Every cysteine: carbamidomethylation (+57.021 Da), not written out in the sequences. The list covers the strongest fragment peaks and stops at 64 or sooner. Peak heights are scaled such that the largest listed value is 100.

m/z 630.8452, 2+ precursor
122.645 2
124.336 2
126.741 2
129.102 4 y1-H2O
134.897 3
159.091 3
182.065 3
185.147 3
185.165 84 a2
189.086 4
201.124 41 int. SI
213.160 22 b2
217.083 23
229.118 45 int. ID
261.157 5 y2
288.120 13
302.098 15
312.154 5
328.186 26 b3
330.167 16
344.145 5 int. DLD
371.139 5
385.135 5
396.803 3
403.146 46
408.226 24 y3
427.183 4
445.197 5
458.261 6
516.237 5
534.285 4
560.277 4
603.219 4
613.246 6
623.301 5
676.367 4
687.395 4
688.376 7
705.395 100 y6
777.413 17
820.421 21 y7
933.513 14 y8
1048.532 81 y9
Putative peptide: VIDLDPSIFNK, 99%
Chemical formula: C58H93N13O18
Monoisotopic mass: 1259.6762 Da
Matched intensity: 67%
Neutral mass: 1259.676 Da
Residues the ladder does not order: V1-I2, P6-I8, N10-K11

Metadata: Organisms in this study: Spodoptera frugiperda and Trichoplusia ni. Experimental condition: strain: High Five; material: cells; extract: tryptic peptides, high pH reversed-phase prefractionated; method: MaxQuant Andromeda peak list, HCD FTMS. Proteins were digested with trypsin. Processing: isotope clusters collapsed and converted to charge 1; other peaks left as measured.